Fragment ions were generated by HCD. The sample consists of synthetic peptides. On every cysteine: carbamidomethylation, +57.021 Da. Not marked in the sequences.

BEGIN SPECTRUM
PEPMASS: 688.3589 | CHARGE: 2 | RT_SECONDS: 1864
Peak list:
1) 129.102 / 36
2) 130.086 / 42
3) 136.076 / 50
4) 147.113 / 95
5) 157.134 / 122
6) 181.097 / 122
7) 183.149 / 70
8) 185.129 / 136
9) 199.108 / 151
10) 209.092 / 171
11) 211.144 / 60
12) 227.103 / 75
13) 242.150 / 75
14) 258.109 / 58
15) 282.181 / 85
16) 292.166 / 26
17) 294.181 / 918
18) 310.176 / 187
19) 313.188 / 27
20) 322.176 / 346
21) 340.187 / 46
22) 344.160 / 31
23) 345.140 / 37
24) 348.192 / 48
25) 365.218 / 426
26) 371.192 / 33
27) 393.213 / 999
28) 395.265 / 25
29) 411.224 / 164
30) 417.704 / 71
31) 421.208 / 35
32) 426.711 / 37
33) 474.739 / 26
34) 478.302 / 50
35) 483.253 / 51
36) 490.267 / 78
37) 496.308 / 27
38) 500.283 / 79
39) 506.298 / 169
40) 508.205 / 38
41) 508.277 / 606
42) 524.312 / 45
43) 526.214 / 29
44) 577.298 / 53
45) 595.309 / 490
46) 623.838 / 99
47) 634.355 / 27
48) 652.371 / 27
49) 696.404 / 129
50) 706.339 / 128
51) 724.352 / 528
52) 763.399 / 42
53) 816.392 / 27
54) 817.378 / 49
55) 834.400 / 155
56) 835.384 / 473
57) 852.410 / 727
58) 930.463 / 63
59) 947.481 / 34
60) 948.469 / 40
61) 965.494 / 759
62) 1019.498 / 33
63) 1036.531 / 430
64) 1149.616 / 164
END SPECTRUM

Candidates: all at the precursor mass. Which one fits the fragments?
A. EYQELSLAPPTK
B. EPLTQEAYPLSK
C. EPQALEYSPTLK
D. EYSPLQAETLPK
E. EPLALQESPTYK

Answer: E (EPLALQESPTYK). Matching the b and y ions to the spectrum gives 2 for A, 6 for B, 4 for C, 2 for D and 17 for E.

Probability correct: 99%
Fragment assignments: y1 +K (147.113), y2 +Y (310.176), y4 +PT (508.277), y5 +S (595.309), y6 +E (724.352), y7 +Q (852.410), y7^2 (426.711), y8^2 +L (483.253), y9 +A (1036.531), y10 +L (1149.616), y11^2 +P (623.838), b2 +EP (227.103), b3 +L (340.187), b4 +A (411.224), b5 +L (524.312), b6 +Q (652.371), b9 +ESP (965.494), y1-H2O (129.102), y1-NH3 (130.086), y2-H2O (292.166), y4-H2O (490.267), y5-H2O (577.298), y6-H2O (706.339), y7-H2O (834.400), y7-NH3 (835.384), y7-H2O^2 (417.704), y8-NH3^2 (474.739), y9-NH3 (1019.498), b2-H2O (209.092), b3-H2O (322.176), b4-H2O (393.213), b5-H2O (506.298), b6-H2O (634.355), b7-H2O (763.399), b9-H2O (947.481), b9-NH3 (948.469), a2 (199.108), internal-LA-CO (157.134), internal-PL-CO (183.149), internal-LA (185.129), internal-PL (211.144), internal-LQ (242.150), internal-QE (258.109), internal-PLA (282.181), internal-ALQ (313.188), internal-QES (345.140), internal-LQE (371.192), internal-PLAL (395.265), Imm-Y (136.076)